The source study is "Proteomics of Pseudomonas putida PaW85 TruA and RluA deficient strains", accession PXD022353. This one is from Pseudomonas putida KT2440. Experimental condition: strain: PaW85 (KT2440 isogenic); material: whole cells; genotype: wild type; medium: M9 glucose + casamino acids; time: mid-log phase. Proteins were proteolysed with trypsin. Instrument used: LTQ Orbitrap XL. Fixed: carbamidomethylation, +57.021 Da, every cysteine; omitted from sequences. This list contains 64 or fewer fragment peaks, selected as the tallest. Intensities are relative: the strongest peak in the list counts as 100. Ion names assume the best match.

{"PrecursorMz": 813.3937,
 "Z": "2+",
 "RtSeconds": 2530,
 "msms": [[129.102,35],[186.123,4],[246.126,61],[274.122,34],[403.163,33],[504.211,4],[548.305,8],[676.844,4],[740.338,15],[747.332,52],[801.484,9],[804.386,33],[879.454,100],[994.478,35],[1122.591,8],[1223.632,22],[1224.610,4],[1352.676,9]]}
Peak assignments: 548.305 (y(5)) | 879.454 (y(8) +PYA) | 994.478 (y(9) +D) | 1122.591 (y(10) +K) | 1223.632 (y(11) +T) | 1352.676 (y(12) +E) | 676.844 (y(12)++) | 274.122 (b(2) +CL) | 403.163 (b(3) +E) | 504.211 (b(4) +T) | 747.332 (b(6) +KD) | 740.338 (b(13)++) | 129.102 (y(1)-H2O) | 246.126 (a(2)) | 804.386 (parent-H2O++) | 186.123 (int(GK))
Suggested sequence: CLETKDPYASGKEK
Confidence: high
Formula: C69H112N18O25S | Calculated monoisotopic mass: 1624.7767 Da | Precursor mass error: -2.4 ppm | Explained intensity: 97% | Backbone bonds with an ion: 7 of 13 | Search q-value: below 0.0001 | From protein: Nucleotide-binding protein PP_1352 (PP_1352, P59560) | Residues the ladder does not order: C1-L2, P7-A9, S10-E13